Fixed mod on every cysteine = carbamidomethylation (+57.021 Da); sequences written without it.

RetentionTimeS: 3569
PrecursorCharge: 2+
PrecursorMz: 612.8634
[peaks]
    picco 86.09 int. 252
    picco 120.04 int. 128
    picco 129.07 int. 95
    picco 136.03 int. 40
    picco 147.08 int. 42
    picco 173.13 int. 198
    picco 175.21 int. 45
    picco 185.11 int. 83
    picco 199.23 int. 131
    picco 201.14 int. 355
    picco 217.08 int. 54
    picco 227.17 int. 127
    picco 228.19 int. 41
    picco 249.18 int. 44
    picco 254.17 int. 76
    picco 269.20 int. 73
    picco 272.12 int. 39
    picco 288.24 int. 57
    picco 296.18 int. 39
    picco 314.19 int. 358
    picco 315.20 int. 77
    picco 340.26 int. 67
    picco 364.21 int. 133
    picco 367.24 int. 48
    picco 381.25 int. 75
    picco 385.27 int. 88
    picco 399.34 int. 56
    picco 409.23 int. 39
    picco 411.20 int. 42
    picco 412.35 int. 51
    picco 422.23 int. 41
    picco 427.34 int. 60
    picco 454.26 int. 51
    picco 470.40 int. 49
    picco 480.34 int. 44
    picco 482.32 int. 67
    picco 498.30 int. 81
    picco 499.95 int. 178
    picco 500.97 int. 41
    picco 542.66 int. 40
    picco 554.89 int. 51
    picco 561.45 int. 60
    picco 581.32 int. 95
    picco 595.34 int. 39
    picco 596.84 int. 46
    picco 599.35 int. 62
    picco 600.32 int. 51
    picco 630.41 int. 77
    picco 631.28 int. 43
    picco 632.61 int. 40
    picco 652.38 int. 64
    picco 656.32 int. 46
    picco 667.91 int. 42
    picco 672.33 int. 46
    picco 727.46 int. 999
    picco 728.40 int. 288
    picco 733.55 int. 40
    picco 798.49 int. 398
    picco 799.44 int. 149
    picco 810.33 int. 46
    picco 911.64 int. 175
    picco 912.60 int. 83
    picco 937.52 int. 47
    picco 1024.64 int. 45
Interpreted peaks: y7 at 727.46, y8 at 798.49, b3 at 314.19, b2 at 201.14, y7 isotope at 728.40, L/I immonium at 86.09, a2 at 173.13, y9 at 911.64, y8 isotope at 799.44, y7++ at 364.21, y1-H2O at 129.07, y9 isotope at 912.60, b5 at 498.30, y6 at 630.41, b4 at 427.34, a4 at 399.34, a5 at 470.40, y10 at 1024.64, b5-H2O at 480.34, y1 at 147.08, b6 at 595.34, b3-H2O at 296.18, b4-H2O at 409.23
Peptide candidates:
  SLLLAPPSEAVK | 99%
Elemental formula: C56H97N13O17 | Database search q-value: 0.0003 | From protein: Transmembrane protein (TGME49_281640, S8GEV9) | Protein's organism: Toxoplasma gondii | Measured neutral mass: 1223.712 Da | Residues whose order the peaks leave open: S1-L2, P7-V11

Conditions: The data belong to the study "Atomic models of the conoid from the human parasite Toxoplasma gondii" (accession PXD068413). Sample organism: Toxoplasma gondii. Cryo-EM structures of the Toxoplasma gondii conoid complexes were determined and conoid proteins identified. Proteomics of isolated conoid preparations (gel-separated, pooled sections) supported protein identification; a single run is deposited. The sample was digested using trypsin. Instrument for these spectra: Orbitrap Eclipse. Fragment masses are of low resolution, good to about 0.5 m/z.